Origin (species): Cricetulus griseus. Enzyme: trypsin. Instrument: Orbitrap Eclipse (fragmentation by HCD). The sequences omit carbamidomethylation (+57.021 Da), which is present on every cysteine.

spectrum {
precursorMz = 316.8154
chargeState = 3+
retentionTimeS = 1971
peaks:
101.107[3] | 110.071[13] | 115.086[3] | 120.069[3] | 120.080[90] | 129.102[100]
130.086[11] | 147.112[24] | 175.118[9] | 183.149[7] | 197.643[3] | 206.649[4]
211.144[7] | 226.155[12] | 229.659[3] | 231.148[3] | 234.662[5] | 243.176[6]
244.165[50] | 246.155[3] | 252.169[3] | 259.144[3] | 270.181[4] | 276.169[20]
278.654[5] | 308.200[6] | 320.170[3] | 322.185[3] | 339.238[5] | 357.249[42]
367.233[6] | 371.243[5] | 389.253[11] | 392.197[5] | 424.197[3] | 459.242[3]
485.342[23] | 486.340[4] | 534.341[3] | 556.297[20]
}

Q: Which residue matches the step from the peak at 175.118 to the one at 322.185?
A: The gap amounts to 147.067; the matching residue is phenylalanine (F) at residue mass 147.068.

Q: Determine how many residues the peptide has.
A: Residue count: 8.

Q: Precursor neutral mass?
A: 947.424 Da [(m/z − 1.00728) × 3].

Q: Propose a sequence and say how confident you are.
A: TGSM(+15.99)PHFR
Match confidence: very high

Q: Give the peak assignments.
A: [(110.071, "immonium H"), (120.080, "immonium F"), (175.118, "y(1)"), (278.654, "y(4) 2+"), (322.185, "y(2)"), (392.197, "y(7)-CH4SO 2+"), (424.197, "y(7) 2+"), (459.242, "y(3)"), (556.297, "y(4)")]

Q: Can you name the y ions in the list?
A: y1, y2, y3, y4 and y7.

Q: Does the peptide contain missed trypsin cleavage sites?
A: No missed cleavages.

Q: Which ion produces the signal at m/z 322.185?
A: The peak at m/z 322.185 is y(2): the last 2 residues (FR), charge 1+.